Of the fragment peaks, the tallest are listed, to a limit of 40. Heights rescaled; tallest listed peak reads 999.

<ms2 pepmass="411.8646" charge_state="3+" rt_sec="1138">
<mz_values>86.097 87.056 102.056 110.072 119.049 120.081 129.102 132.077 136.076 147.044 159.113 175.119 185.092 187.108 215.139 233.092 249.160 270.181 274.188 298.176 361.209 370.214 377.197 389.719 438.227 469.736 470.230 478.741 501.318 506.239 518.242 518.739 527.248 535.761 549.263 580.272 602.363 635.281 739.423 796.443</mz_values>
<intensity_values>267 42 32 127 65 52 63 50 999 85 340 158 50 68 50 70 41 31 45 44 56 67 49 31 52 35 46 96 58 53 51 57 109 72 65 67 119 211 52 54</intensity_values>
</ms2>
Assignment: YNC(cam)GHTNIVR (prob. 0.99)
Modified residues: carbamidomethylation on C3 | Molecular formula: C51H80N18O16S | Intensity explained: 60% | Protein's organism: Giardia intestinalis | Order taken from the database: N7-I8
Assignments: imm. L/I at 86.097; imm. N at 87.056; imm. H at 110.072; imm. Y at 136.076; y1 at 175.119; y2 at 274.188; y6-H2O^2 at 361.209; y6^2 at 370.214; y7-H2O^2 at 389.719; y8-H2O^2 at 469.736; y8-NH3^2 at 470.230; y8^2 at 478.741; y4 at 501.318; y9-NH3^2 at 527.248; y9^2 at 535.761; y5 at 602.363; y6 at 739.423; y7 at 796.443

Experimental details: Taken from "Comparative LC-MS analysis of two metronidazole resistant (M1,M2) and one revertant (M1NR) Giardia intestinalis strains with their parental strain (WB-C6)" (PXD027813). The origin of the sample is Giardia lamblia ATCC 50803. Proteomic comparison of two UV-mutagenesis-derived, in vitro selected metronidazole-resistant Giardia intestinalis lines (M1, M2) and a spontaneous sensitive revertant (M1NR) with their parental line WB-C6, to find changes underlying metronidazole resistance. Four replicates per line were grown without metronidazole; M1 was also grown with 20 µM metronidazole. Digestion: trypsin. Fragmentation: HCD; instrument: Q Exactive Plus.